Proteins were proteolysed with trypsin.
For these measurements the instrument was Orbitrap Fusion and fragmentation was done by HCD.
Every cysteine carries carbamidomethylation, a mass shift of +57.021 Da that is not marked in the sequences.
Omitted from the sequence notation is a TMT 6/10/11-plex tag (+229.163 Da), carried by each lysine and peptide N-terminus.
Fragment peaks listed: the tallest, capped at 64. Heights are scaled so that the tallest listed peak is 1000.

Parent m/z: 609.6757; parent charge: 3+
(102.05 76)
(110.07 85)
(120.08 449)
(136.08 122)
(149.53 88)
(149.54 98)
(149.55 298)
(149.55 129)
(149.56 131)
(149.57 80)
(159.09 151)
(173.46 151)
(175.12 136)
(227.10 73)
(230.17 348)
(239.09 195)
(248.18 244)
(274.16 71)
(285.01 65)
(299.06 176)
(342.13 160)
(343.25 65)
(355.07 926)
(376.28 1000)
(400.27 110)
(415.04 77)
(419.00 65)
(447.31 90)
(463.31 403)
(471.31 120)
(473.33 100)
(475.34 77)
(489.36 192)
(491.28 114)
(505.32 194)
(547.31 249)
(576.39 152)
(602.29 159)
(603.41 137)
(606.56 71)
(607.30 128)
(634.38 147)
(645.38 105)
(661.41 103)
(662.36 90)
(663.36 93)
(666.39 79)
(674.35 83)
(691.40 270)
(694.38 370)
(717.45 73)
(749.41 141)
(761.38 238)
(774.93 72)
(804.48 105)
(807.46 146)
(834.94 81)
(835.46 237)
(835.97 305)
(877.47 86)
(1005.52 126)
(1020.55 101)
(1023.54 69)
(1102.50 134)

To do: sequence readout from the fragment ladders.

The uncharged mass of the precursor at m/z 609.6757 (3+) is 1826.005 Da.

Series: y; read from: C-terminus; start: water plus a proton (19.018):
y1 376.28: +357.26 = K(+229.16)
y2 489.36: +113.08 = L/I
y3 603.41: +114.05 = N
y4 717.45: +114.04 = N
y5 804.48: +87.03 = S
y7 1020.55: +216.07 = a gap that fits D + T, or E + S (order open)
The last y ion falls 806.46 short of MH+, which corresponds to unidentified residues

We read the b series from the N-terminus, starting from a proton (1.007):
b2 400.27: +399.26 = a gap that fits A + V, or G + L/I, after taking off the terminal +229.16 (order open)
b3 547.31: +147.04 = M(+15.99)
b4 694.38: +147.07 = F
b5 807.46: +113.08 = L/I
b7 1023.54: +216.08 = a gap that fits D + T, or E + S (order open)

Reading, N- to C-terminus: [399.26 Da]M(+15.99)FL[216.08 Da]SNNLK (unresolved stretches are given as masses). Leu and Ile weigh the same, so both are written L.

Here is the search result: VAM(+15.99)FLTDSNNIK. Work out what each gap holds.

- (+229.16)-VA: calculated 399.268, observed 399.26
- TD: calculated 216.075, observed 216.08
The whole peptide comes to 1826.001 Da, against 1826.005 measured.

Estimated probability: 99%
Assignments: y1 at 376.28, immonium F at 120.08, b4 at 694.38, tag ion at 230.17, b3 at 547.31, y2 at 489.36, b5 at 807.46, y3 at 603.41, b7-H2O at 1005.52, b2 at 400.27, y5 at 804.48, y7 at 1020.55, a4 at 666.39, y4 at 717.45, b7 at 1023.54